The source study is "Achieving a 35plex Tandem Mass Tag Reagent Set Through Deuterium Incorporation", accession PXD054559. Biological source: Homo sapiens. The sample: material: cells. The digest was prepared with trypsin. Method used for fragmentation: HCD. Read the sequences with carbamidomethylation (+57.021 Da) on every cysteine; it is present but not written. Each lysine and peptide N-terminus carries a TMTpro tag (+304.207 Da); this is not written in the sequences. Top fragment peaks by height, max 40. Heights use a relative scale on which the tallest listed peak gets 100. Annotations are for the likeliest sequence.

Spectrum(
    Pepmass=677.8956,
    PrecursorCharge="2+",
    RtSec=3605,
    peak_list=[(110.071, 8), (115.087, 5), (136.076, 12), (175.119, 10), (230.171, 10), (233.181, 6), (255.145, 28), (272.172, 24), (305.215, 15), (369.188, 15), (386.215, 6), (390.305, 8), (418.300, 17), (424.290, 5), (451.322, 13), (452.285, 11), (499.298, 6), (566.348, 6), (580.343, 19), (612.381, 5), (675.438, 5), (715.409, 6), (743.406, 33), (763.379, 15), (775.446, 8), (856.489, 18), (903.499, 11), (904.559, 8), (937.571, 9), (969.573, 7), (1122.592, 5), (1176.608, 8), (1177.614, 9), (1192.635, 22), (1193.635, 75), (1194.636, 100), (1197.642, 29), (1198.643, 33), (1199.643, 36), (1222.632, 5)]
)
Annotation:
743.406  b(3)
255.145  y(2)-NH3
272.172  y(2)
580.343  b(2)
856.489  b(4)
369.188  y(3)-NH3
305.215  intact tag
136.076  imm(Y)
903.499  y(7)
452.285  b(1)
175.119  y(1)
775.446  y(6)
969.573  b(5)
715.409  a(3)
386.215  y(3)
499.298  y(4)
424.290  a(1)
612.381  y(5)
First choice: FQYILNPR
Match confidence: 90%
Also possible: FQYLLNPR (10%)
PTMs: only the fixed ones
Monoisotopic mass: 1353.7730 Da
Share of listed intensity explained: 36%
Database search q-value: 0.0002
Order not fixed by the main ion series: none